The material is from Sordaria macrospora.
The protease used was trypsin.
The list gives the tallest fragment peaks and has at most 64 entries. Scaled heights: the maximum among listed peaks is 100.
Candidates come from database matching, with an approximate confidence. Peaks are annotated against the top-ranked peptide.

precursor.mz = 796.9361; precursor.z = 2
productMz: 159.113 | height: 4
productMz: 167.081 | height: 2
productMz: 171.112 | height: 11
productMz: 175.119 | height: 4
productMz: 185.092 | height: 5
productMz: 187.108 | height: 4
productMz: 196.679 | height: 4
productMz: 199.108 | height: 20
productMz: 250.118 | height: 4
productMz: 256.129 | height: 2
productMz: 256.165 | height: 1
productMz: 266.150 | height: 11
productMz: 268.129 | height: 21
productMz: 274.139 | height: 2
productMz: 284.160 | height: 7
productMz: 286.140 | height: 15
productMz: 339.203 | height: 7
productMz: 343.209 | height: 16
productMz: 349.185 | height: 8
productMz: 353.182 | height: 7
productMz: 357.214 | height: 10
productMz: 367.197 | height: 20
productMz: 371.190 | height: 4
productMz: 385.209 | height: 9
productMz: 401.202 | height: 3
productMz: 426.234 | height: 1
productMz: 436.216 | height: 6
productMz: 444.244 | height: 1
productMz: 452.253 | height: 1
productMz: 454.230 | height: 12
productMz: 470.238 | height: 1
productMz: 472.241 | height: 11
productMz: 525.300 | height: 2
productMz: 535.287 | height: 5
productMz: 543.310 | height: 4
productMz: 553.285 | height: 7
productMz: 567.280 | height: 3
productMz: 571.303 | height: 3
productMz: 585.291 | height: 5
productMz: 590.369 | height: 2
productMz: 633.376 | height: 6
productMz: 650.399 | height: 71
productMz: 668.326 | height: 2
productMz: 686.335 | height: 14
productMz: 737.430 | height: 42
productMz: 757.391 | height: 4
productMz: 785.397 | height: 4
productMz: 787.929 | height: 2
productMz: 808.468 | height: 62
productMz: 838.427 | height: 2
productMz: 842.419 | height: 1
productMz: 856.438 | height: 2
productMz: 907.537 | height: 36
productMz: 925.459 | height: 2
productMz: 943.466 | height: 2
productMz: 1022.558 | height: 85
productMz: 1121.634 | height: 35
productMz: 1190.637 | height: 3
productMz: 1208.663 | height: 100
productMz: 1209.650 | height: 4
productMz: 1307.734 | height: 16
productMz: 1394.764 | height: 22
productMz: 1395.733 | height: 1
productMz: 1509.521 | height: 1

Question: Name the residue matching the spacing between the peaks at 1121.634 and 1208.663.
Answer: Gap 87.029: serine (S), residue mass 87.032.

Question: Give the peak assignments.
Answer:
159.113  internal SV-CO
167.081  internal PS-H2O
171.112  a2
175.119  y1
185.092  internal PS
187.108  internal SV
199.108  b2
256.129  internal ASP
266.150  internal PSV-H2O
268.129  b3-H2O
274.139  internal SVS
284.160  internal PSV
286.140  b3
343.209  y3
353.182  internal ASPP
357.214  a4
367.197  b4-H2O
371.190  internal PSVS
385.209  b4
401.202  internal VSVD
444.244  a5
454.230  b5-H2O
472.241  b5
543.310  a6
571.303  b6
585.291  internal PSVSVD
633.376  y6-NH3
650.399  y6
668.326  b7-H2O
686.335  b7
737.430  y7
785.397  b8
787.929  precursor-H2O++
808.468  y8
838.427  b9-H2O
856.438  b9
907.537  y9
925.459  b10-H2O
943.466  b10
1022.558  y10
1121.634  y11
1208.663  y12
1307.734  y13
1394.764  y14

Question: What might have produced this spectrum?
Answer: TPSVSVDVASPPLPAR
Confidence: 99%
Not ruled out: none

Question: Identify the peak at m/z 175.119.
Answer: The signal at m/z 175.119 corresponds to y1, namely the last residue (R), charge 1+.